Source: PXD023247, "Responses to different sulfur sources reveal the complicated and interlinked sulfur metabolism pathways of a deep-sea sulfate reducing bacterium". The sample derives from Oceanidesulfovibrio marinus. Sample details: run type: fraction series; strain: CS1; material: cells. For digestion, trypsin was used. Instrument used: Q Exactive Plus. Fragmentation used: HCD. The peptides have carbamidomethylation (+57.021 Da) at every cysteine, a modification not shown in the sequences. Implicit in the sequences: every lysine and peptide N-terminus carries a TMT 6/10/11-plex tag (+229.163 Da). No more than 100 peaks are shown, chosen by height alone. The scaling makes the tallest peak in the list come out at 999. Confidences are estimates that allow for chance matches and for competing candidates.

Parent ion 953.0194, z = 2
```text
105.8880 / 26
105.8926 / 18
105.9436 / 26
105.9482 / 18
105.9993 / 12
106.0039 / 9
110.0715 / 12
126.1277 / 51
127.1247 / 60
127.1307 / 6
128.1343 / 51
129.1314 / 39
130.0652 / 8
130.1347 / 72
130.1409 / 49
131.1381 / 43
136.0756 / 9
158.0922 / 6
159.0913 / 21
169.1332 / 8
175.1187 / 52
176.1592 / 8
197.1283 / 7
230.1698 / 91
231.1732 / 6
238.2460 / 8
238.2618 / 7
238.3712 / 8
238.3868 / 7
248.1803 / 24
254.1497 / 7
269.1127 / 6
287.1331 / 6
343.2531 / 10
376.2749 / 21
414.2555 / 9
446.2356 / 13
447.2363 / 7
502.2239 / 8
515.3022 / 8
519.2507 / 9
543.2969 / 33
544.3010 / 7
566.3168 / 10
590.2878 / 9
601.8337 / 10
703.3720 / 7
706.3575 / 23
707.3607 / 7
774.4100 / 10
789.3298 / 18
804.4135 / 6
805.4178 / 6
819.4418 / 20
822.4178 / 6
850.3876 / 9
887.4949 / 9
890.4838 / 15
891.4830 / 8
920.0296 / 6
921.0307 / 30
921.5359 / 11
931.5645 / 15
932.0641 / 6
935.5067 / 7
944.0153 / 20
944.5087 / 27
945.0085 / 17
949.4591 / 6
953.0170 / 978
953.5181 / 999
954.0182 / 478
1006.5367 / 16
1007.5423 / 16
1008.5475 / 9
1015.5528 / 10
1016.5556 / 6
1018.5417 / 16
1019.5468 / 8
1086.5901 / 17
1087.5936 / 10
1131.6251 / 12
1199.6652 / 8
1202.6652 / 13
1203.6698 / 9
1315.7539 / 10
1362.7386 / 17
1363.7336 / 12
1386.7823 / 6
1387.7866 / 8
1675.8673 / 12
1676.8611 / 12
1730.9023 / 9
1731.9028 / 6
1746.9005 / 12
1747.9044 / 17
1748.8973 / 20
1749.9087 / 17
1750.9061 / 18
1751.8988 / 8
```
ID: PSEYLAQLALASQER
Conf.: very strong
Formula: C81[13C]4H138N21[15N]O27 | Theoretical neutral mass: 1904.0206 Da | Matched intensity: 85% | Protein: Pyridoxal phosphate-dependent aminotransferase (DQK91_08475, A0A6P1ZIV0) | Order not shown by the fragments: P1-S2, S12-E14
Peak identities: reporter ion at 126.1277, reporter ion at 127.1247, reporter ion at 127.1307, reporter ion at 128.1343, reporter ion at 129.1314, reporter ion at 130.1347, reporter ion at 130.1409, reporter ion at 131.1381, imm(Y) at 136.0756, y1-NH3 at 158.0922, y1 at 175.1187, whole tag at 230.1698, whole tag 13C at 231.1732, y2-NH3 at 287.1331, b2 at 414.2555, y4-NH3 at 502.2239, a3 at 515.3022, y4 at 519.2507, b3 at 543.2969, b3 13C at 544.3010, y5 at 590.2878, y6 at 703.3720, b4 at 706.3575, b4 13C at 707.3607, y7 at 774.4100, b5 at 819.4418, y8 at 887.4949, b6 at 890.4838, b6 13C at 891.4830, precursor-H2O++ at 944.0153, precursor-NH3++ at 944.5087, precursor-NH3++ 13C at 945.0085, precursor++ at 953.0170, precursor++ 13C at 953.5181, precursor++ 13C2 at 954.0182, y9 at 1015.5528, y9 13C at 1016.5556, b7 at 1018.5417, b7 13C at 1019.5468, y10 at 1086.5901, y10 13C at 1087.5936, b8 at 1131.6251, y11 at 1199.6652, b9 at 1202.6652, b9 13C at 1203.6698, b10 at 1315.7539, y12 at 1362.7386, y12 13C at 1363.7336, b11 at 1386.7823, b11 13C at 1387.7866, b14 at 1730.9023, b14 13C at 1731.9028